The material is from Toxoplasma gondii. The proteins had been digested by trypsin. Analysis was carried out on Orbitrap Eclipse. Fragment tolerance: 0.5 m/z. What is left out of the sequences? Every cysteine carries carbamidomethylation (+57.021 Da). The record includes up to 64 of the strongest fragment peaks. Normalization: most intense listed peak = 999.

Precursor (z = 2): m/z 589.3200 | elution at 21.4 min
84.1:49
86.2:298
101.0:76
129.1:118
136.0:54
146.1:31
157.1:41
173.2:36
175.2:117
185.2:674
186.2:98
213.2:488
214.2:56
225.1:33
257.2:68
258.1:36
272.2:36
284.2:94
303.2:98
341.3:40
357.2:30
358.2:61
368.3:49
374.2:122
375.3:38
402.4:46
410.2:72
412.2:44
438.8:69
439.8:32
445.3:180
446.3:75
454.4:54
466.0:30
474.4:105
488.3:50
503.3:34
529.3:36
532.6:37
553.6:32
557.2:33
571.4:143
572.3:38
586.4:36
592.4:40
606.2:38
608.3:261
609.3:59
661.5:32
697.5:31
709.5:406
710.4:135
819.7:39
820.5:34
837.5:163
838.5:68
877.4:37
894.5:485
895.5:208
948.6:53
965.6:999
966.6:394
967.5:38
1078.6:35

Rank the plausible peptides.
VLAGQTYAAGAR
ID confidence: secure, 99%

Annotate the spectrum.
- imm(L/I), 86.2
- imm(Y), 136.0
- y1-H2O, 157.1
- y1, 175.2
- a2, 185.2
- b2, 213.2
- b3, 284.2
- y3, 303.2
- b4, 341.3
- y4-NH3, 357.2
- y4, 374.2
- y4 13C, 375.3
- y5, 445.3
- y10-H2O^2, 474.4
- y6, 608.3
- y6 13C, 609.3
- y7, 709.5
- y7 13C, 710.4
- y8, 837.5
- y8 13C, 838.5
- y9-NH3, 877.4
- y9, 894.5
- y9 13C, 895.5
- y10, 965.6
- y10 13C, 966.6
- y11, 1078.6

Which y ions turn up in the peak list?
y1, y3, y4, y5, y6, y7, y8, y9, y10 and y11.

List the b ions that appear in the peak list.
b2, b3 and b4.

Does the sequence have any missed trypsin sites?
Count: 0.

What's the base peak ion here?
What appears at m/z 965.6 is y10, namely the last 10 residues (AGQTYAAGAR), charge 1+.